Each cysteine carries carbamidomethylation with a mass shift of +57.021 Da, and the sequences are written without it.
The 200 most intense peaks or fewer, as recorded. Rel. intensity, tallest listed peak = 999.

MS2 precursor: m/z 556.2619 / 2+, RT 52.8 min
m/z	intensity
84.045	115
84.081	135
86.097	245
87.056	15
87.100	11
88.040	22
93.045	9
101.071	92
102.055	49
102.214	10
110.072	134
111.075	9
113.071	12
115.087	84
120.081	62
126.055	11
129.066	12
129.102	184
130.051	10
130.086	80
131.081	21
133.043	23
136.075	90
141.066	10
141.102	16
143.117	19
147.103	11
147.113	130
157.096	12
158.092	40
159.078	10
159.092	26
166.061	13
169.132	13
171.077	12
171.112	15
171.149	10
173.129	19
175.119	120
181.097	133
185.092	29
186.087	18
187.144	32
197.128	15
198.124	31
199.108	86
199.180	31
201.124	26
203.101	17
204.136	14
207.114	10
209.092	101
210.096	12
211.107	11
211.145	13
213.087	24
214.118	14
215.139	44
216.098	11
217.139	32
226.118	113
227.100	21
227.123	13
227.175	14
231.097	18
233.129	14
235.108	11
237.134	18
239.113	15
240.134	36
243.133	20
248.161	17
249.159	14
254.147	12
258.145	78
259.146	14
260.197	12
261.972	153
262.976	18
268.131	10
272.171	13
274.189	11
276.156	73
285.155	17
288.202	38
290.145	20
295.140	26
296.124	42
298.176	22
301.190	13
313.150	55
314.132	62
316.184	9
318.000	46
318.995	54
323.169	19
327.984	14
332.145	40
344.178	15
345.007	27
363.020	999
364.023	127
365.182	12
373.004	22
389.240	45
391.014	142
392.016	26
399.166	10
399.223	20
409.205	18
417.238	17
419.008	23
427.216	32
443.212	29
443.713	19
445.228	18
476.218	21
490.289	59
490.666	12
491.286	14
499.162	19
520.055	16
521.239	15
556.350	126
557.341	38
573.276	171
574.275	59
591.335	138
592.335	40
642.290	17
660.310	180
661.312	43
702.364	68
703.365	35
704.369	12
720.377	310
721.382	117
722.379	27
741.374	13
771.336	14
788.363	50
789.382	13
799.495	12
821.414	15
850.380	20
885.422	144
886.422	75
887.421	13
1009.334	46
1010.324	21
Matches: {"EPPQSPWDR": "confident, 99%"}
Elemental formula: C49H70N14O16
Theoretical neutral mass: 1110.5094 Da
Precursor error: -0.2 ppm
Intensity explained: 21%
Cleavages seen: 7 of 8
Protein: Apolipoprotein A-I (APOA1, P02647)
Residues: 26-34
Taxon: Homo sapiens
Observed mass: 1110.509 Da
Peptide ends: one end was not made by the enzyme
Order taken from the database: E1-P2
Ion assignments: y5 660.31; y4 573.28; y7 885.42; y1 175.12; Imm-E-H2O 84.05; b2-H2O 209.09; Imm-Q 101.07; a2 199.11; y7 M+1 886.42; y4 M+1 574.28; y6 788.36; a1 102.06; y5 M+1 661.31; y1-NH3 158.09; y7^2+ 443.21; Imm-W 159.09; Imm-D 88.04; b2 227.10; y3 476.22; y2 290.15; y7^2+ M+1 443.71; y5-H2O 642.29; b5-H2O 521.24; y6-NH3 771.34; y7 M+2 887.42; b2-H2O M+1 210.10

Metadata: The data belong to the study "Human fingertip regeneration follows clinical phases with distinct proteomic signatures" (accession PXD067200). The sample under study is from Homo sapiens. The peptides result from digestion with trypsin. The mass spectrometer was Q Exactive HF.